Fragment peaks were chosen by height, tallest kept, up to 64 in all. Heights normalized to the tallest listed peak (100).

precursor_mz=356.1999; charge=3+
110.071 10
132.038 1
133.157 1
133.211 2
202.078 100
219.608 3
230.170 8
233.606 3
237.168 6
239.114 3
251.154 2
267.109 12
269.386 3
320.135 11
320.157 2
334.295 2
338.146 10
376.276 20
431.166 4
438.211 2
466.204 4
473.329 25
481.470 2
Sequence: HEAQQPK[+229.1629]
Probability: 99%
Chemical formula: C43[13C]4H76N13[15N]O14 | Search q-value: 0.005 | Measured neutral mass: 1065.578 Da | Order not fixed by the main ion series: H1-E2
Peak assignments: immonium H = 110.07, tag ion = 230.17, b4 2+ = 233.61, y2 2+ = 237.17, a2 = 239.11, b2 = 267.11, b3-H2O = 320.14, b3 = 338.15, y1 = 376.28, a4 = 438.21, b4 = 466.20, y2 = 473.33

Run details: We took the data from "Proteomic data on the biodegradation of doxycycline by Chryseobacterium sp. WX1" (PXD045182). The sample analysed here came from Chryseobacterium sp. P567. Sample details: strain: WX1; material: cells; time: 24 h; medium: doxycycline degradation medium. The protein sample was treated with trypsin for digestion. For these measurements the instrument was Orbitrap Exploris 480 and fragmentation was done by HCD.